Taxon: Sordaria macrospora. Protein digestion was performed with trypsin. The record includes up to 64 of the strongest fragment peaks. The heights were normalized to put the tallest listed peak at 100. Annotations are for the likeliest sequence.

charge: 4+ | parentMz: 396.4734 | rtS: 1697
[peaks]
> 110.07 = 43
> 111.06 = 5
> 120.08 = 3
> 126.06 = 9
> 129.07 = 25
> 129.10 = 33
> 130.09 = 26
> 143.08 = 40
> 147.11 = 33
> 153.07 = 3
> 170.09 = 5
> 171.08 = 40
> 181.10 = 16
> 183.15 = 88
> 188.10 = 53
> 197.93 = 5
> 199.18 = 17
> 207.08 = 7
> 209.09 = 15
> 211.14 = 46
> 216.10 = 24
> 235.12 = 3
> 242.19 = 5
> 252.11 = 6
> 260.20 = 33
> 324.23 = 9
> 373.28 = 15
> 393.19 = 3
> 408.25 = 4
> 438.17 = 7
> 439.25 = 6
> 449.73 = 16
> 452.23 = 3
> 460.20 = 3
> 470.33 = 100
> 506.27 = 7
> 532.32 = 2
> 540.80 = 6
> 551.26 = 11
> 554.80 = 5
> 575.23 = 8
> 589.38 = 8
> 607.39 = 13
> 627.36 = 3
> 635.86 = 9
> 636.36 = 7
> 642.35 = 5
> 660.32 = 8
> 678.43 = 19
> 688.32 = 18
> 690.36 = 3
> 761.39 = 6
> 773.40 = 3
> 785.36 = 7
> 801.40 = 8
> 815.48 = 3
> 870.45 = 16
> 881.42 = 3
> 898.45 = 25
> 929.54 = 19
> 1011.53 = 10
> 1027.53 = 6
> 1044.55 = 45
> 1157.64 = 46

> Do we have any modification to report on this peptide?
No, none to report.

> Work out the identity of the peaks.
110.07 imm. H, 129.10 y1-H2O+, 130.09 y1-NH3+, 147.11 y1+, 183.15 int PI-CO, 188.10 a2+, 211.14 int PI, 216.10 b2+, 235.12 int HP, 242.19 y2-H2O+, 252.11 int NH, 260.20 y2+, 324.23 int PII, 373.28 y3+, 408.25 y7++, 438.17 int DNHA, 439.25 int PIID, 460.20 int NHAH, 470.33 y4+, 607.39 y5+, 627.36 y11-NH3++, 635.86 y11++, 678.43 y6+, 690.36 int PIIDNH, 815.48 y7+, 929.54 y8+, 1027.53 y9-NH3+, 1044.55 y9+, 1157.64 y10+

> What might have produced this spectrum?
NTPIIDNHAHPLLK
Match probability: 0.99